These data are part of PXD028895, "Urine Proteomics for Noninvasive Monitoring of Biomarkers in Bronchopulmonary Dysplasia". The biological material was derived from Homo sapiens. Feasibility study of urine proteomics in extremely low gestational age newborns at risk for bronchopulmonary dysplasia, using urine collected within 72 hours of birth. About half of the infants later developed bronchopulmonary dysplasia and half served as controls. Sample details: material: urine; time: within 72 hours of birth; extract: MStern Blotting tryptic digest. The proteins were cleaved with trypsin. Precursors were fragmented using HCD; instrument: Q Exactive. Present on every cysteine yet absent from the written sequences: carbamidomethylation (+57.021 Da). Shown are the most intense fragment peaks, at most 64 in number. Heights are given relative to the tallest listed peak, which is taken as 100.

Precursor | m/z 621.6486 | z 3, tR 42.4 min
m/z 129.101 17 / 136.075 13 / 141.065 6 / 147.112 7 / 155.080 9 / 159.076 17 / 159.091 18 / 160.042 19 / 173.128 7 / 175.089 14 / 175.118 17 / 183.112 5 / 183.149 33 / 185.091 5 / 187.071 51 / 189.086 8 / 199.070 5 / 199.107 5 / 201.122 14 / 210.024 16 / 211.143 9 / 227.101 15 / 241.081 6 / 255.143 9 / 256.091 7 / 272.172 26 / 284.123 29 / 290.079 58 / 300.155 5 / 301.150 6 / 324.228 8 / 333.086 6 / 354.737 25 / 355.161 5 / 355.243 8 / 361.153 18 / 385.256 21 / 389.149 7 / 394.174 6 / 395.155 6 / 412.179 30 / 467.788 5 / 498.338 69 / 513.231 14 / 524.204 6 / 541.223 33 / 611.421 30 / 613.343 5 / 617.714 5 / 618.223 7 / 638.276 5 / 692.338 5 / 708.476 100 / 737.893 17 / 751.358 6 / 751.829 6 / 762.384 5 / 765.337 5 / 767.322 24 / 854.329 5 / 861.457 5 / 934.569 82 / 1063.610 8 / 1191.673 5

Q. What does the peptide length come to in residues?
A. 16 residues long.

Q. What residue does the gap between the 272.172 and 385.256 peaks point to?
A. Gap: 113.084 | Match: leucine or isoleucine (L/I) | Residue mass: 113.084

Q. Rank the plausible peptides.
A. {"ECVPGEQEPEPILIPR": "99%"}

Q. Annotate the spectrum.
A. {"708.476": "y6", "934.569": "y8", "498.338": "y4", "290.079": "b2", "187.071": "int(GE)", "541.223": "int(PGEQE)", "183.149": "int(PI-CO)", "611.421": "y5", "412.179": "int(PGEQ)", "284.123": "int(PGE)", "272.172": "y2", "354.737": "y6 2+", "385.256": "y3", "361.153": "a3", "175.118": "y1", "159.076": "int(GE-CO)", "737.893": "y13 2+", "227.101": "int(EP)", "155.080": "int(PG)", "211.143": "int(PI)", "255.143": "y2-NH3", "1063.610": "y9", "324.228": "int(PIL)", "389.149": "b3", "199.107": "int(EP-CO)", "355.161": "int(QEP)", "1191.673": "y10", "638.276": "int(PGEQEP)", "467.788": "y8 2+"}